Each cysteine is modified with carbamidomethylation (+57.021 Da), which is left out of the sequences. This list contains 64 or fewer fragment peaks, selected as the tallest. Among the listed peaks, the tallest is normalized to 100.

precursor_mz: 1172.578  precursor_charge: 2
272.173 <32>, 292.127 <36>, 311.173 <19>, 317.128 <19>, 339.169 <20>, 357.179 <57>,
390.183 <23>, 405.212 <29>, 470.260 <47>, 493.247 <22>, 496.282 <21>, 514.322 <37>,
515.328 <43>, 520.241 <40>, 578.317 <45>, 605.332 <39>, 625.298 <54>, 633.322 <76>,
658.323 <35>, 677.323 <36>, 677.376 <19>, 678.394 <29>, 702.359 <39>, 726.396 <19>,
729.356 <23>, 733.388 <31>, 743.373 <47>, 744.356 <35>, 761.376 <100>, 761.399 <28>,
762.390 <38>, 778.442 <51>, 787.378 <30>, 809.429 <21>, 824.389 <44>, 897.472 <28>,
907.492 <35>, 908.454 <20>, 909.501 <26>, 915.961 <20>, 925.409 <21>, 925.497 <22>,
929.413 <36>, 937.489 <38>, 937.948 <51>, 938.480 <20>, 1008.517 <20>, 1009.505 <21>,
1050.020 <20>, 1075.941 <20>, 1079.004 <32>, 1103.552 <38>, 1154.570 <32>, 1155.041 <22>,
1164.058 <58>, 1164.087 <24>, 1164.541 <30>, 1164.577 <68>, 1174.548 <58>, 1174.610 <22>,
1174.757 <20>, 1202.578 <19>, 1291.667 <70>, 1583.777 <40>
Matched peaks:
b(3)-H2O 339.169
b(3) 357.179
int(LYQ) 405.212
b(4) 470.260
a(5) 605.332
b(5) 633.322
y(7) 677.323
a(6) 733.388
b(6)-H2O 743.373
b(6)-NH3 744.356
b(6) 761.376
y(8) 824.389
y(9) 937.489
y(17)^2+ 937.948
prec-NH3^2+ 1164.058
y(15) 1583.777
Leading candidate: ENLLYQPGDLTYLFNQSSGGK (probable, 90%)
Modified residues: none | Chemical formula: C105H158N26O35 | Monoisotopic mass: 2343.1383 Da | Share of listed intensity explained: 34% | Backbone bonds with an ion: 7 of 20 | Order not fixed by the main ion series: E1-L3, P7-Y12, N15-K21

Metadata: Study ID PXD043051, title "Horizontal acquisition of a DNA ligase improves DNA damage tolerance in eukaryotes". The sample material stems from Adineta vaga. The sample: material: whole animal soluble protein extract. Proteolysis: trypsin. Instrument used: timsTOF Pro.